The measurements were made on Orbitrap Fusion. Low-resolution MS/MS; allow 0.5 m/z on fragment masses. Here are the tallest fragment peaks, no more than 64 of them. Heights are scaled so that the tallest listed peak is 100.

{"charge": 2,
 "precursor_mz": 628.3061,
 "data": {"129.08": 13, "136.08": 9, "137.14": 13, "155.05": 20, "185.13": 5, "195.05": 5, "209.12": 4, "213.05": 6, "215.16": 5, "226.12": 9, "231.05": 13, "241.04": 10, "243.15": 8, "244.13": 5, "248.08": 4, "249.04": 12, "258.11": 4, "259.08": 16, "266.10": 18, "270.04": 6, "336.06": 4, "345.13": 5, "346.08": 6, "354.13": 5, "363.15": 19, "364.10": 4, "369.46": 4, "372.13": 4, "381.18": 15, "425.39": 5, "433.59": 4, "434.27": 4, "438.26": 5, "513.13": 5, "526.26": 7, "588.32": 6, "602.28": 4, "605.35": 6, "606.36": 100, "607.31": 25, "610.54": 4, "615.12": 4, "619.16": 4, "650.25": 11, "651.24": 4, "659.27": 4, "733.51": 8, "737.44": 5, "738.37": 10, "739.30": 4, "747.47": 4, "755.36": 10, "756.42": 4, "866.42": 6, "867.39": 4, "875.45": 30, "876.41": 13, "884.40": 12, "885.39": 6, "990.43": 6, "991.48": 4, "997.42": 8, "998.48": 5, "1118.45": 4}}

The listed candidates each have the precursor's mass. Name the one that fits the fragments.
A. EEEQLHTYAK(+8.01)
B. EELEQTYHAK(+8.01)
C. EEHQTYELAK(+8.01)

It is B, EELEQTYHAK(+8.01). Number of matched b and y ions: 6 for A, 9 for B and 4 for C.

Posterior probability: 99%
Annotated peaks: {"136.08": "imm(Y)", "137.14": "y1-H2O", "155.05": "y1", "209.12": "y2-NH3", "226.12": "y2", "231.05": "a2", "241.04": "b2-H2O", "259.08": "b2", "345.13": "y3-H2O", "346.08": "y3-NH3", "354.13": "b3-H2O", "363.15": "y3", "364.10": "y3 13C", "372.13": "b3", "526.26": "y4", "737.44": "y6-H2O", "738.37": "y6-NH3", "739.30": "y6-NH3 13C", "755.36": "y6", "756.42": "y6 13C", "866.42": "y7-H2O", "875.45": "b7-H2O", "876.41": "b7-H2O 13C", "884.40": "y7", "885.39": "y7 13C", "997.42": "y8", "998.48": "y8 13C"}